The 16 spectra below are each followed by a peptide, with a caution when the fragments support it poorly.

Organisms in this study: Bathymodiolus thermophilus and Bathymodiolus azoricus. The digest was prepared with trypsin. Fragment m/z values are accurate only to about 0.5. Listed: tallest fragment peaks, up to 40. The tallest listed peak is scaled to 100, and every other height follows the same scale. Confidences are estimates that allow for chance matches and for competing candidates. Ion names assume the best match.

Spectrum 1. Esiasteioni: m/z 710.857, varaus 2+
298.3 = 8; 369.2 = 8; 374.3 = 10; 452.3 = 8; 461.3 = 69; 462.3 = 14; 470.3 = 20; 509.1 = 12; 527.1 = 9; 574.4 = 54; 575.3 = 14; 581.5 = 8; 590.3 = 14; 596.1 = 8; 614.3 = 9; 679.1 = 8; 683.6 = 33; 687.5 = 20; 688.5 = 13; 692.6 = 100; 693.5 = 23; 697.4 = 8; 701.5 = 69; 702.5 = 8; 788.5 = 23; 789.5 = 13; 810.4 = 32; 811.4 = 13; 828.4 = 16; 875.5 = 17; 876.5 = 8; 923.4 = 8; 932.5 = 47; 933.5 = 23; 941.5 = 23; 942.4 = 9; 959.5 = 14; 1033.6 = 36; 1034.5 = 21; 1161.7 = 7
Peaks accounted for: 298.3: b(3)-H2O; 369.2: b(4)-H2O; 374.3: y(3); 461.3: y(4); 462.3: y(4) isotope; 470.3: b(5)-H2O; 527.1: b(6)-H2O; 574.4: y(5); 575.3: y(5) isotope; 581.5: y(12)++; 614.3: b(7)-H2O; 687.5: y(6); 701.5: prec-H2O++; 788.5: y(7); 789.5: y(7) isotope; 828.4: b(9)-H2O; 875.5: y(8); 876.5: y(8) isotope; 932.5: y(9); 933.5: y(9) isotope; 941.5: b(10)-H2O; 942.4: b(10)-H2O isotope; 959.5: b(10); 1033.6: y(10); 1034.5: y(10) isotope; 1161.7: y(12)
Shortlist:
  EEGATGSTIISQAR picked at isotope +1: 99%
Modifications: none | Calculated mass: 1418.7001 Da

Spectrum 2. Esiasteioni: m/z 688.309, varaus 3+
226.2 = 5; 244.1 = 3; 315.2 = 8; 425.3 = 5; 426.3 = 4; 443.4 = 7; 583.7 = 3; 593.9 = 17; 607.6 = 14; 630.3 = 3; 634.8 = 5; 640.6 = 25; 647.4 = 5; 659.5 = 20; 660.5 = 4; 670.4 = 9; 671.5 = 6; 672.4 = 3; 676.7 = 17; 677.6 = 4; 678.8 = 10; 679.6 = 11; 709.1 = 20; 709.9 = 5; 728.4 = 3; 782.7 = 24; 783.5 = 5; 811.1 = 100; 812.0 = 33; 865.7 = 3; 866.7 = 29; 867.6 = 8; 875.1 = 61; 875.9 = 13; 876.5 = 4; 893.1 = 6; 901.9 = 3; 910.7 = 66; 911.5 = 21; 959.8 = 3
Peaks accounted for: 226.2: b(3)-H2O; 244.1: b(3); 315.2: b(4); 425.3: b(5)-H2O; 583.7: y(16)+++; 593.9: y(11)++; 607.6: y(17)+++; 630.3: b(7)-NH3; 640.6: y(18)+++; 647.4: b(7); 659.5: y(12)++; 709.1: y(13)++; 728.4: b(8)-H2O; 782.7: y(14)++; 811.1: y(15)++; 875.1: y(16)++; 910.7: y(17)++; 959.8: y(18)++
Shortlist:
  GSVAQGFVMN[+0.9840]GENVEDHSGK: 75%
  GSVAQGFVMNGEN[+0.9840]VEDHSGK: 10%
The site of the modification is ambiguous.

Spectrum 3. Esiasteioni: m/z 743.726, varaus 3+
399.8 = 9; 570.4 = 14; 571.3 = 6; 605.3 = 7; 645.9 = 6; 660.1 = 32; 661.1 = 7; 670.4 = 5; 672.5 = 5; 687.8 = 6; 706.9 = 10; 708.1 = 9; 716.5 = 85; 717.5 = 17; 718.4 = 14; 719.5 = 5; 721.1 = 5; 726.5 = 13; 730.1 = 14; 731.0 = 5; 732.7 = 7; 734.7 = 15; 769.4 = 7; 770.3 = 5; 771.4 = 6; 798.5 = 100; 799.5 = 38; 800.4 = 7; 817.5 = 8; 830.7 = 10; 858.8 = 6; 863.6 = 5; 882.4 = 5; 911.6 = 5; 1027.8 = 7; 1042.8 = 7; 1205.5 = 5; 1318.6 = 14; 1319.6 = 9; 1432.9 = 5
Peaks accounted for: 399.8: y(7)++; 570.4: y(5); 660.1: b(13)++; 672.5: b(7); 716.5: b(14)++; 730.1: y(13)++; 771.4: b(8); 798.5: y(7); 799.5: y(7) isotope; 830.7: b(16)++; 858.8: y(16)++; 911.6: y(8); 1205.5: b(12); 1318.6: b(13); 1319.6: b(13) isotope
Shortlist:
  N[+0.9840]EIVGGTVSPSYILPMPGLQR: 80%

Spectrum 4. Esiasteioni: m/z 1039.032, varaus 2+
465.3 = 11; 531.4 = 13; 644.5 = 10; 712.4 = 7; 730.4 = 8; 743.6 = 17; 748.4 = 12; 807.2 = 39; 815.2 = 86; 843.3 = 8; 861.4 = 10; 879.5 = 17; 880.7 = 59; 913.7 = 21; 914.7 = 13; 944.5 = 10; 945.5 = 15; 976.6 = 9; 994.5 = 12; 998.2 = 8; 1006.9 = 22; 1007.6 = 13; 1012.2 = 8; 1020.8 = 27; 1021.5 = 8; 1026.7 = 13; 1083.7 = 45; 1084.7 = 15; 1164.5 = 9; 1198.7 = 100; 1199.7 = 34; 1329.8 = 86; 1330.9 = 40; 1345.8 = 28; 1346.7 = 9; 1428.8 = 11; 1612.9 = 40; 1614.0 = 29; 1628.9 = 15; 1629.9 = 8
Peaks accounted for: 465.3: b(4); 531.4: y(5); 644.5: y(6); 730.4: b(7)-H2O; 743.6: y(7); 748.4: b(7); 807.2: y(16)++; 861.4: b(8)-H2O; 879.5: b(8); 880.7: y(17)++; 913.7: y(9); 914.7: y(9) isotope; 994.5: b(9); 1026.7: y(10); 1083.7: y(11); 1084.7: y(11) isotope; 1164.5: b(11); 1198.7: y(12); 1199.7: y(12) isotope; 1329.8: y(13); 1330.9: y(13) isotope; 1428.8: y(14); 1612.9: y(16); 1614.0: y(16) isotope; 1628.9: b(16)-NH3; 1629.9: b(16)-NH3 isotope
Shortlist:
  STEM[+15.9949]PSVMN[+0.9840]GLGIVIVSTPK: 99%
Modifications: oxidation on M4 and deamidation on N9 | Calculated mass: 2076.0483 Da

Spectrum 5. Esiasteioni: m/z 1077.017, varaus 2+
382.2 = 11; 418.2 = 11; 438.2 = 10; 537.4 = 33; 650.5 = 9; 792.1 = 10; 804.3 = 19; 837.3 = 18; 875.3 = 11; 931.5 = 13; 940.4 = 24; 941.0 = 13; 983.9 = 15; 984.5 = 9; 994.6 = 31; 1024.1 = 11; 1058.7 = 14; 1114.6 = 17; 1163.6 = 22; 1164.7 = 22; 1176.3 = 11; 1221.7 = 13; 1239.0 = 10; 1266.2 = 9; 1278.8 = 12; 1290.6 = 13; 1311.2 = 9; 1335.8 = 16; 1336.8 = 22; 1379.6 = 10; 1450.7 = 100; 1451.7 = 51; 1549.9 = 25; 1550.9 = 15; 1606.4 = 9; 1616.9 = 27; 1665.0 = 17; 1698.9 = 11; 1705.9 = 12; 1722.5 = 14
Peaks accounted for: 438.2: y(4); 537.4: y(5); 650.5: y(6); 875.3: b(10); 940.4: y(19)++; 1163.6: y(11); 1278.8: y(12); 1335.8: y(13); 1450.7: y(14); 1451.7: y(14) isotope; 1549.9: y(15); 1550.9: y(15) isotope; 1616.9: b(17); 1665.0: y(16); 1698.9: b(18)-NH3
Shortlist:
  SVSSAGDVN[+0.9840]GDGLDDLIVGAYK: 90%
Modifications: deamidation on N9 | Calculated mass: 2152.0172 Da

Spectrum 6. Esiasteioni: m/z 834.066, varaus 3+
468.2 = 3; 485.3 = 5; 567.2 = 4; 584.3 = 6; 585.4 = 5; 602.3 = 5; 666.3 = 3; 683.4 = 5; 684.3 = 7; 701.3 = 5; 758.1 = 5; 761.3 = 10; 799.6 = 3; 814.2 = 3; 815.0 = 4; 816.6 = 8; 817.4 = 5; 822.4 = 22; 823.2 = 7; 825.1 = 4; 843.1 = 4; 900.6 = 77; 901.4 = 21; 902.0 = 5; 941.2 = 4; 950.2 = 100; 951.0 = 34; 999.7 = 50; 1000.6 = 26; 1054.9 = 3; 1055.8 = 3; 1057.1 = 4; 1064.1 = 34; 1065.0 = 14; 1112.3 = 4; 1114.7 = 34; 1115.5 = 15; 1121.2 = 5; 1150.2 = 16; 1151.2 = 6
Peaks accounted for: 584.3: b(6)-H2O; 602.3: b(6); 684.3: b(7)-NH3; 701.3: b(7); 758.1: y(14)++; 816.6: b(8); 817.4: b(8) isotope; 843.1: y(16)++; 900.6: y(17)++; 950.2: y(18)++; 999.7: y(19)++; 1064.1: y(20)++; 1114.7: y(21)++; 1150.2: y(22)++
Shortlist:
  SNATEVVN[+0.9840]GITYDIYSHASASTAK: 85%
Modifications: deamidation on N8 | Calculated mass: 2499.1765 Da

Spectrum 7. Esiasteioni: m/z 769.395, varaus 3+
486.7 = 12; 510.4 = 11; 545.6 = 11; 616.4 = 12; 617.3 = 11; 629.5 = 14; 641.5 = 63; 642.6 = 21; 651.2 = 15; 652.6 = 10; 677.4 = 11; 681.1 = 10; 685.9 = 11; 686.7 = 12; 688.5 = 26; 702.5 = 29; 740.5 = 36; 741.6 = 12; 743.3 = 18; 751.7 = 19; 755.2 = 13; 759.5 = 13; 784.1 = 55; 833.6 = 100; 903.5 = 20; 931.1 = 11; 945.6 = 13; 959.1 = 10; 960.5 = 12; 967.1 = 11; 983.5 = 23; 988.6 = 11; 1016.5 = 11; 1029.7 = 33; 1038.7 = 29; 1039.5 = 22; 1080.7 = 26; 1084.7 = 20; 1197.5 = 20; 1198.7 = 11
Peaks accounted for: 616.4: y(13)++; 641.5: b(6); 642.6: b(6) isotope; 688.5: y(6); 702.5: y(15)++; 740.5: b(7); 741.6: b(7) isotope; 784.1: y(16)++; 833.6: y(17)++; 903.5: b(8); 1029.7: y(21)-H2O++; 1038.7: y(21)++; 1080.7: b(22)++
Shortlist:
  VMPTLVVYTAN[+0.9840]GSGGGLAQNDIK: 80%

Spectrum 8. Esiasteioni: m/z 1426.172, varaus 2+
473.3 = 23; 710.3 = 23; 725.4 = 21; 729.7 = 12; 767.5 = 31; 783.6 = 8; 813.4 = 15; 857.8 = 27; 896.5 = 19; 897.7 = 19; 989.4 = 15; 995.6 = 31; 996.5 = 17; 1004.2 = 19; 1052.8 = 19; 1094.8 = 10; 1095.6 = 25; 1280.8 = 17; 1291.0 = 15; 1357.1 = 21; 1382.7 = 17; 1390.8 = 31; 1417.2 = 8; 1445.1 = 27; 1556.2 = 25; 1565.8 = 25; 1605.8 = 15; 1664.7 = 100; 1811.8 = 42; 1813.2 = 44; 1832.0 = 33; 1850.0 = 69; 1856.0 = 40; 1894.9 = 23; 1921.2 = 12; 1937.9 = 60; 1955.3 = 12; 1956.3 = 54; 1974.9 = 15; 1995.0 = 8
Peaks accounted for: 767.5: y(6); 783.6: y(13)++; 896.5: y(7) or b(9)-H2O; 995.6: y(8); 996.5: y(8) isotope; 1094.8: y(9); 1382.7: b(14)-NH3; 1565.8: y(13); 1850.0: y(16); 1856.0: b(18); 1937.9: b(19)-NH3
Shortlist:
  EGVITVEEGSGLNNELDVVEGMQFER picked at isotope +1: 40%
  EGVITVEEGSGLN[+0.9840]NELDVVEGMQFER: 35%
  EGVITVEEGSGLNN[+0.9840]ELDVVEGMQFER: 5%
Deamidation and a 13C precursor both add about 1 Da.

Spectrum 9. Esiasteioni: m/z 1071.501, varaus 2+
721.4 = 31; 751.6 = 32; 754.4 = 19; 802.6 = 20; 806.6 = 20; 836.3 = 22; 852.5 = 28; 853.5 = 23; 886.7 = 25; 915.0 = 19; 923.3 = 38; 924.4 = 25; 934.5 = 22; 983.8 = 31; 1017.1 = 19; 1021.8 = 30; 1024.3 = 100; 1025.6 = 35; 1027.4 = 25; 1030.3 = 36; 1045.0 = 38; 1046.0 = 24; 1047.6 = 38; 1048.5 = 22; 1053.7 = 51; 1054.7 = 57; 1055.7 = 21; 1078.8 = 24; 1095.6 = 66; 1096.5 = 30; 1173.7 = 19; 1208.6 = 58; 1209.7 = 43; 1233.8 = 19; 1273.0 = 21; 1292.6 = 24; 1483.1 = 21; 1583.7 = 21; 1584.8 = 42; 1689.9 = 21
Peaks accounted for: 751.6: y(8); 852.5: y(9); 923.3: y(10); 924.4: y(10) isotope; 934.5: b(9); 1024.3: y(11); 1047.6: b(10); 1048.5: b(10) isotope; 1095.6: y(12); 1096.5: y(12) isotope; 1208.6: y(13); 1209.7: y(13) isotope; 1583.7: y(16); 1689.9: b(18)-H2O
Shortlist:
  IDSSGVM[+15.9949]EVIATATGN[+0.9840]GSSSNK: 65%
  IDSSGVM[+15.9949]EVIATATGNGSSSN[+0.9840]K: 10%
The site of the modification is ambiguous.

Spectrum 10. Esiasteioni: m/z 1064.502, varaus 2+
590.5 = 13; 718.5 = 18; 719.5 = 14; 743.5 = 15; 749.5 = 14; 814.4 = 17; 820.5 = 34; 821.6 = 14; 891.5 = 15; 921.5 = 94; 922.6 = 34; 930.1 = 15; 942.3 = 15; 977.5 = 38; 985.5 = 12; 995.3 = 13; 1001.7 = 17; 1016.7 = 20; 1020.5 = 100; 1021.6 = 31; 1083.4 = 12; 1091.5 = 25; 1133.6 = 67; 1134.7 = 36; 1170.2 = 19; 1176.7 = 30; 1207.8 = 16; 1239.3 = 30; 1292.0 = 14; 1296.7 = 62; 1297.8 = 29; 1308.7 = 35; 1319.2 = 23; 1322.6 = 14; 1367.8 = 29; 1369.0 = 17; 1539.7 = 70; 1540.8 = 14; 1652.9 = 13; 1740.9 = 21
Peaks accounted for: 743.5: b(8)-H2O; 749.5: y(7); 814.4: b(9)-H2O; 820.5: y(8); 821.6: y(8) isotope; 921.5: y(9); 922.6: y(9) isotope; 977.5: y(19)++ or b(10)-H2O; 1020.5: y(10); 1021.6: y(10) isotope; 1133.6: y(11); 1134.7: y(11) isotope; 1207.8: b(12); 1296.7: y(12); 1297.8: y(12) isotope; 1308.7: b(13); 1367.8: y(13); 1539.7: y(15); 1540.8: y(15) isotope; 1652.9: y(16)
Shortlist:
  SSDVSLGDAYIVTADDISN[+0.9840]GK: 90%
Modifications: deamidation on N19 | Calculated mass: 2126.9855 Da

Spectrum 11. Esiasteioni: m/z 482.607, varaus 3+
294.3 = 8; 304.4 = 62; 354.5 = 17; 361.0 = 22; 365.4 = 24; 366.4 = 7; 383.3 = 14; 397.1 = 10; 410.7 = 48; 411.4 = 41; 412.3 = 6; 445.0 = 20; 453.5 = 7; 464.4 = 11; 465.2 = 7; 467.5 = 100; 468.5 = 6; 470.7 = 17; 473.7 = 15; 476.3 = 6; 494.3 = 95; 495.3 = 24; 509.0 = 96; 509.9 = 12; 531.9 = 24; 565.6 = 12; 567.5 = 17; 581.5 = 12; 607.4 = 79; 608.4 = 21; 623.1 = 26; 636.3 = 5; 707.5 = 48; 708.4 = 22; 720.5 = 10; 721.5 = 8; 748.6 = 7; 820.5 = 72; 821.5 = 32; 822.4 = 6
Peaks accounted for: 294.3: y(2); 304.4: y(5)++; 354.5: b(7)-H2O++; 361.0: y(6)++; 365.4: y(3); 366.4: y(3) isotope; 445.0: y(8)++; 467.5: b(9)-H2O++; 494.3: y(4); 495.3: y(4) isotope; 509.0: y(9)++; 531.9: b(10)-H2O++; 565.6: y(10)++; 567.5: b(11)-H2O++; 607.4: y(5); 608.4: y(5) isotope; 623.1: y(11)++; 636.3: b(6)-H2O; 720.5: y(6)
Shortlist:
  EADLKPALIEAFK picked at isotope +1: 99%
Modifications: none | Calculated mass: 1443.7973 Da

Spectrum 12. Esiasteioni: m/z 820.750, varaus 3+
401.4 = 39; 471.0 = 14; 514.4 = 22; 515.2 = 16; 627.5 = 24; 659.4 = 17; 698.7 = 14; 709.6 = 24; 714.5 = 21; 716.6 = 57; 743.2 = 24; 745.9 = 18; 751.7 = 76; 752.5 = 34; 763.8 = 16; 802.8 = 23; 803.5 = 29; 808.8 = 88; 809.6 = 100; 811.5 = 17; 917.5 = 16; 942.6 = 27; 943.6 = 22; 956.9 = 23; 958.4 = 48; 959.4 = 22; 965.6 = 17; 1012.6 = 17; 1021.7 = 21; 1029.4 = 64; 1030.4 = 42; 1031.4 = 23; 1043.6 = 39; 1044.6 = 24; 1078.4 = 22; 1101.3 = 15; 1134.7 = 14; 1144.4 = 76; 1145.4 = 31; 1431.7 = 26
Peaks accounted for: 401.4: y(3); 471.0: b(5)-H2O or b(9)-H2O++; 514.4: y(4); 627.5: y(5); 659.4: y(12)++; 714.5: y(6); 716.6: y(13)++; 751.7: y(14)++; 808.8: y(15)++; 811.5: y(7)-NH3; 917.5: b(18)++; 958.4: b(9); 959.4: b(9) isotope; 1021.7: b(20)-H2O++; 1029.4: b(10); 1101.3: y(20)++; 1134.7: b(22)-H2O++; 1144.4: y(21)++; 1431.7: y(13)
Shortlist:
  ATSNDKNNIANGDTTN[+0.9840]NSLIIIR: 40%
  ATSNDKNNIANGDTTNN[+0.9840]SLIIIR: 35%
  ATSNDKNNIAN[+0.9840]GDTTNNSLIIIR: 10%
The site of the modification is ambiguous.

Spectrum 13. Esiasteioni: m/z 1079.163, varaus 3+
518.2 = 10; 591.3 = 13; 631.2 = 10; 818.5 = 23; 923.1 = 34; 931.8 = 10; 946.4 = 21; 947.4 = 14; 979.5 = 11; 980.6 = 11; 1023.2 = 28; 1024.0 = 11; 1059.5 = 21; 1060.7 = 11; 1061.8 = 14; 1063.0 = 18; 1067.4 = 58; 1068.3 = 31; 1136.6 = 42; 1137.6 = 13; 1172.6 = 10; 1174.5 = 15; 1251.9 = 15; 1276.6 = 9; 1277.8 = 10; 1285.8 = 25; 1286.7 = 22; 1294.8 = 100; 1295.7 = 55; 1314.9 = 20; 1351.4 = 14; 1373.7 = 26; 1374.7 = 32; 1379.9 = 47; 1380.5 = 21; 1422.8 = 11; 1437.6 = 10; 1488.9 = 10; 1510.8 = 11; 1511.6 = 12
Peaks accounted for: 518.2: b(5)-NH3; 591.3: y(5); 631.2: b(6)-NH3; 818.5: y(7); 923.1: b(18)-H2O++; 931.8: b(18)++; 946.4: y(8); 947.4: y(8) isotope; 979.5: y(19)++; 1023.2: y(20)++; 1059.5: y(9); 1060.7: y(9) isotope; 1136.6: y(22)++; 1172.6: y(10); 1174.5: b(11)-NH3; 1285.8: y(25)-H2O++; 1294.8: y(25)++; 1351.4: y(26)++; 1373.7: y(13); 1379.9: y(27)++; 1437.6: y(28)++; 1510.8: y(29)++
Shortlist:
  QSFDGISNDNLSSHASSN[+0.9840]GGSLLQNITDNNK: 98%
Modifications: deamidation on N18 | Calculated mass: 3234.4661 Da

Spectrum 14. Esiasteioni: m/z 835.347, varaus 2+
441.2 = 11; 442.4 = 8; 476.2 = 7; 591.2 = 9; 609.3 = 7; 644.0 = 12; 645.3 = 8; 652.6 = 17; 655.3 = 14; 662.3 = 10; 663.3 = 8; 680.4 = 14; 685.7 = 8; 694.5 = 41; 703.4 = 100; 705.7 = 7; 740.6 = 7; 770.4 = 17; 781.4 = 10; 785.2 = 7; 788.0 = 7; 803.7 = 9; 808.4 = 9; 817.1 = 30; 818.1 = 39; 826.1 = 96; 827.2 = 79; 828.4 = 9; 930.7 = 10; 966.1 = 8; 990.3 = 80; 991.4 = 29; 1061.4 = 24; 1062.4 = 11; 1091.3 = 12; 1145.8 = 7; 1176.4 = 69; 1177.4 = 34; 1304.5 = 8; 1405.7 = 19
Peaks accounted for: 476.2: b(4)-H2O; 591.2: b(5)-H2O; 609.3: b(5); 644.0: y(11)-H2O++; 655.3: y(5); 662.3: b(6)-H2O; 680.4: b(6); 694.5: y(12)-H2O++; 703.4: y(12)++; 770.4: y(6); 785.2: y(13)++; 826.1: prec-H2O++; 990.3: y(8); 991.4: y(8) isotope; 1061.4: y(9); 1062.4: y(9) isotope; 1176.4: y(10); 1177.4: y(10) isotope; 1304.5: y(11); 1405.7: y(12)
Shortlist:
  TYTQN[+0.9840]AYGDEYESK: 98%
Modifications: deamidation on N5 | Calculated mass: 1668.6791 Da

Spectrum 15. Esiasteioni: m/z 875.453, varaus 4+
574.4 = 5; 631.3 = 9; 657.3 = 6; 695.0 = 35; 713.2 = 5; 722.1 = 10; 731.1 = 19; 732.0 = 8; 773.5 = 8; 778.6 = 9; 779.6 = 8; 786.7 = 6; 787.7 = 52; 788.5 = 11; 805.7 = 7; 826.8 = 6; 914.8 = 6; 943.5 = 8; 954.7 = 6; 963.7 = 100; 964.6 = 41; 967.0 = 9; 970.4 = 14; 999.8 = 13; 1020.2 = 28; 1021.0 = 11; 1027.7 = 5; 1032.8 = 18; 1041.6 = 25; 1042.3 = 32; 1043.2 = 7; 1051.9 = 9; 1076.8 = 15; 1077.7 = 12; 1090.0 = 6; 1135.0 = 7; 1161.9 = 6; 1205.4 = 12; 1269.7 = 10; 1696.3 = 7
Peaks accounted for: 574.4: y(6); 631.3: b(5); 722.1: b(13)-H2O++; 731.1: b(13)++; 778.6: b(14)-H2O++; 787.7: b(14)++; 805.7: b(23)+++; 943.5: b(18)++ or b(8)-H2O; 954.7: y(20)-H2O++; 963.7: y(20)++; 999.8: b(29)+++ or y(30)+++; 1020.2: y(21)++; 1032.8: b(30)+++; 1051.9: b(20)++ or b(31)+++; 1076.8: y(22)++; 1090.0: b(32)+++; 1161.9: y(24)++; 1205.4: y(25)++; 1269.7: y(13)
Shortlist:
  RSEEEKTTESGLIIPGSASEKPSEGIIVAVGN[+0.9840]GR: 85%
Modifications: deamidation on N32 | Calculated mass: 3497.7849 Da

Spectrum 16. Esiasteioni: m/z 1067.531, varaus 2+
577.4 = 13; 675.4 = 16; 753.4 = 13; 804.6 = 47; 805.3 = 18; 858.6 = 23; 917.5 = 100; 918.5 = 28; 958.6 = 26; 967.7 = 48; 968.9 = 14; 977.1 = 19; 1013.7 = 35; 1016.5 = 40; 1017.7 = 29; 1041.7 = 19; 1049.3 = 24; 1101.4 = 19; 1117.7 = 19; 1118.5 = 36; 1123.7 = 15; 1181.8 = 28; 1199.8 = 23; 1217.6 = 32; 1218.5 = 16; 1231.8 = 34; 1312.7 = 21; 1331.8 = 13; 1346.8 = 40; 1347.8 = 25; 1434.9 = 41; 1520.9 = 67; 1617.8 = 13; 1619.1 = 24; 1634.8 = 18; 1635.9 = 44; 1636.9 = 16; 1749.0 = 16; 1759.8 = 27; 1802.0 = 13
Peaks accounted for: 675.4: y(6); 804.6: y(7); 917.5: y(8); 918.5: y(8) isotope; 958.6: y(18)-H2O++; 967.7: y(18)++; 1016.5: y(9); 1117.7: y(10); 1118.5: b(11); 1199.8: b(12)-H2O; 1217.6: b(12); 1218.5: b(12) isotope; 1231.8: y(11); 1312.7: b(13)-H2O; 1346.8: y(12); 1347.8: y(12) isotope; 1520.9: y(14); 1617.8: y(15)-H2O; 1635.9: y(15); 1636.9: y(15) isotope; 1749.0: y(16); 1802.0: y(17)-H2O
Shortlist:
  TVNAIDSSN[+0.9840]NTVIEDSNLVK: 90%
  TVNAIDSSNN[+0.9840]TVIEDSNLVK: 10%
The site of the modification is ambiguous.
Modifications: deamidation on N9 | Calculated mass: 2133.0437 Da